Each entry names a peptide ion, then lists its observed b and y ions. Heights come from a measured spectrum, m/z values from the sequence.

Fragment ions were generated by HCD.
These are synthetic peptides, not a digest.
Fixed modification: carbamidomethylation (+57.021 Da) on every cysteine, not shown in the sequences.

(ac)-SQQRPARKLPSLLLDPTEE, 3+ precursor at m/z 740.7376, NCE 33
148.060; 7 (y(1)+)
277.103; 4 (y(2)+)
378.151; 3 (y(3)+)
475.203; 11 (y(4)+)
542.268; 3 (b(4)+)
554.323; 1 (b(9)++)
646.365; 1 (b(11)++)
702.907; 7 (b(12)++)
759.449; 16 (b(13)++)
815.991; 14 (b(14)++)
873.505; 100 (b(15)++)
922.031; 2 (b(16)++)
972.555; 4 (b(17)++)
1037.076; 3 (b(18)++)

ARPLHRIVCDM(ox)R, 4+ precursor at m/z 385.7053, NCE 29
175.119; 22 (y(1)+)
228.146; 27 (b(2)+)
244.486; 33 (b(6)+++)
282.180; 19 (b(7)+++)
288.174; 9 (b(5)++)
315.203; 24 (b(8)+++)
322.154; 39 (y(2)+)
325.198; 13 (b(3)+)
366.225; 100 (b(6)++)
368.180; 5 (y(8)+++)
368.547; 11 (b(9)+++)
406.889; 20 (b(10)+++)
422.767; 40 (b(7)++)
437.181; 16 (y(3)+)
438.282; 25 (b(4)+)
472.301; 64 (b(8)++)
483.236; 19 (y(7)++)
551.766; 28 (y(8)++)
597.212; 13 (y(4)+)
608.308; 3 (y(9)++)
609.830; 13 (b(10)++)

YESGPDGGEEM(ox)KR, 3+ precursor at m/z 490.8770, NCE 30
175.119; 8 (y(1)+)
293.113; 27 (b(2)+)
303.214; 3 (y(2)+)
380.145; 2 (b(3)+)
411.692; 16 (y(7)++)
450.249; 3 (y(3)+)
469.206; 5 (y(8)++)
517.732; 56 (y(9)++)
546.243; 39 (y(10)++)
579.292; 6 (y(4)+)
589.759; 100 (y(11)++)
654.280; 19 (y(12)++)
708.334; 4 (y(5)+)
765.356; 7 (y(6)+)
822.377; 20 (y(7)+)
937.404; 10 (y(8)+)
1034.457; 3 (y(9)+)

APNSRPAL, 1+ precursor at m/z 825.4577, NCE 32
169.097; 7 (b(2)+)
283.140; 6 (b(3)+)
300.192; 13 (y(3)+)
370.172; 6 (b(4)+)
526.273; 100 (b(5)+)
657.368; 7 (y(6)+)
694.363; 12 (b(7)+)

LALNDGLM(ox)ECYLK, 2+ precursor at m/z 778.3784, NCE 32
147.113; 27 (y(1)+)
185.128; 100 (b(2)+)
260.197; 20 (y(2)+)
298.213; 12 (b(3)+)
412.255; 5 (b(4)+)
423.260; 17 (y(3)+)
430.188; 2 (y(6)++)
486.730; 1 (y(7)++)
527.282; 5 (b(5)+)
572.754; 2 (y(9)++)
583.291; 28 (y(4)+)
584.304; 8 (b(6)+)
629.776; 4 (y(10)++)
686.318; 6 (y(11)++)
712.333; 27 (y(5)+)
859.369; 43 (y(6)+)
972.453; 13 (y(7)+)
973.466; 5 (b(9)+)
1029.474; 48 (y(8)+)
1144.501; 41 (y(9)+)
1258.544; 42 (y(10)+)
1371.628; 11 (y(11)+)
1442.665; 5 (y(12)+)

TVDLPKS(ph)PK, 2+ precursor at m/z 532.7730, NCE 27
147.113; 8 (y(1)+)
201.123; 52 (b(2)+)
244.166; 42 (y(2)+)
316.150; 63 (b(3)+)
318.659; 4 (y(5)++)
375.202; 4 (y(6)++)
411.164; 5 (y(3)+)
429.234; 9 (b(4)+)
432.715; 23 (y(7)++)
482.249; 13 (y(8)++)
539.259; 3 (y(4)+)
636.312; 74 (y(5)+)
749.396; 20 (y(6)+)
864.423; 100 (y(7)+)

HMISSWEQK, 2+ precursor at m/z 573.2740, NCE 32
147.113; 18 (y(1)+)
269.107; 100 (b(2)+)
275.171; 25 (y(2)+)
371.671; 3 (b(6)++)
382.191; 23 (b(3)+)
404.214; 10 (y(3)+)
436.192; 2 (b(7)++)
469.223; 7 (b(4)+)
556.255; 12 (b(5)+)
590.293; 9 (y(4)+)
677.325; 10 (y(5)+)
742.334; 18 (b(6)+)
764.357; 35 (y(6)+)
871.377; 21 (b(7)+)
877.441; 75 (y(7)+)
999.435; 6 (b(8)+)
1008.482; 42 (y(8)+)

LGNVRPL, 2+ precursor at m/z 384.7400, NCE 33
132.102; 7 (y(1)+)
171.113; 11 (b(2)+)
229.155; 17 (y(2)+)
285.156; 6 (b(3)+)
385.256; 34 (y(3)+)
484.324; 12 (y(4)+)
598.367; 30 (y(5)+)
655.389; 100 (y(6)+)

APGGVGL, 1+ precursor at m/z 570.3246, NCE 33
132.102; 10 (y(1)+)
169.097; 27 (b(2)+)
189.123; 22 (y(2)+)
226.119; 16 (b(3)+)
283.140; 76 (b(4)+)
288.192; 7 (y(3)+)
345.213; 5 (y(4)+)
382.208; 100 (b(5)+)
402.235; 6 (y(5)+)
439.230; 21 (b(6)+)
499.287; 85 (y(6)+)

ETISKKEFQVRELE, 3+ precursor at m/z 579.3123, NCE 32
148.060; 25 (y(1)+)
231.098; 100 (b(2)+)
546.288; 18 (y(4)+)
589.314; 19 (y(9)++)
645.357; 30 (y(5)+)
653.362; 23 (y(10)++)
673.875; 4 (b(11)++)
696.878; 68 (y(11)++)
738.396; 5 (b(12)++)
753.420; 39 (y(12)++)
773.415; 19 (y(6)+)
794.938; 11 (b(13)++)
803.944; 9 (y(13)++)
816.446; 11 (b(7)+)
920.484; 14 (y(7)+)
1049.526; 14 (y(8)+)
1177.621; 7 (y(9)+)

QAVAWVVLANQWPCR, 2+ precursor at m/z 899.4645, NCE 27
175.119; 7 (y(1)+)
200.103; 24 (b(2)+)
299.171; 51 (b(3)+)
335.150; 3 (y(2)+)
370.208; 30 (b(4)+)
432.202; 86 (y(3)+)
556.288; 23 (b(5)+)
618.282; 35 (y(4)+)
655.356; 30 (b(6)+)
746.340; 14 (y(5)+)
754.425; 17 (b(7)+)
860.383; 59 (y(6)+)
867.509; 11 (b(8)+)
931.420; 74 (y(7)+)
938.546; 9 (b(9)+)
1044.504; 76 (y(8)+)
1143.573; 100 (y(9)+)
1180.647; 6 (b(11)+)
1242.641; 71 (y(10)+)
1366.727; 2 (b(12)+)
1428.720; 43 (y(11)+)
1499.758; 37 (y(12)+)
1598.826; 10 (y(13)+)